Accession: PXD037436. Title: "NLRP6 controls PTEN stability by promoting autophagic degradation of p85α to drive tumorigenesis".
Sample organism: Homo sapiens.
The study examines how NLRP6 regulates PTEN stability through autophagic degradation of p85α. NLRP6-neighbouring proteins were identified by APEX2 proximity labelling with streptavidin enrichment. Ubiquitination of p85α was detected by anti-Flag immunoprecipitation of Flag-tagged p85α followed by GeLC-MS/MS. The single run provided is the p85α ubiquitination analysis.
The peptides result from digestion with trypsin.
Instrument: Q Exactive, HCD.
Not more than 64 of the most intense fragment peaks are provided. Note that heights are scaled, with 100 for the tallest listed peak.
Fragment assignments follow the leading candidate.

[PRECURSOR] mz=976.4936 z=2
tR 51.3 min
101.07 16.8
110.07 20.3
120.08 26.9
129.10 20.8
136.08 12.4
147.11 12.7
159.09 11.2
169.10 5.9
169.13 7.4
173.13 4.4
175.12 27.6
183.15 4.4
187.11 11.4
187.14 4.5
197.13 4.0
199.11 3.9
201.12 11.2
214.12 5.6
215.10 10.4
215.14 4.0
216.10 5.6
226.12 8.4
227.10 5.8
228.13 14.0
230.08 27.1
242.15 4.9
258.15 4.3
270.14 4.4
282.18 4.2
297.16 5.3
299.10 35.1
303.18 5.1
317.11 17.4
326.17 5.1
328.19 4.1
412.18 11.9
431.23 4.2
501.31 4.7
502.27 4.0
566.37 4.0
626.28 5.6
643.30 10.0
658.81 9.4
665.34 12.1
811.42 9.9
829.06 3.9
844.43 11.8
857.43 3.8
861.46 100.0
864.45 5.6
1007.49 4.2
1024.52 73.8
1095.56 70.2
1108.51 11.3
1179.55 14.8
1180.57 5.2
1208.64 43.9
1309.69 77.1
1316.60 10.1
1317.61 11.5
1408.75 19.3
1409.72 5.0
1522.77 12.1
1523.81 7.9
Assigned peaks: 101.07 immonium Q, 136.08 immonium Y, 169.13 int PV-28, 173.13 int SL-28, 175.12 y1, 187.14 int TL-28, 197.13 int PV, 201.12 int SL, 214.12 int NV, 215.14 int TL, 228.13 int LN, 230.08 b2, 299.10 b3-18, 303.18 y2, 317.11 b3, 412.18 b4-18, 431.23 y3, 502.27 y4, 626.28 b6-17, 643.30 b6, 665.34 y5, 844.43 y7-17, 857.43 b8, 861.46 y7, 1007.49 y8-17, 1024.52 y8, 1095.56 y9, 1208.64 y10, 1309.69 y11, 1408.75 y12
Likeliest peptide: NDSLNVTLAYPVYAQQR (confidence 99%)
Backbone bonds with an ion: 13 of 16; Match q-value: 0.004; Termini: one end was not made by the enzyme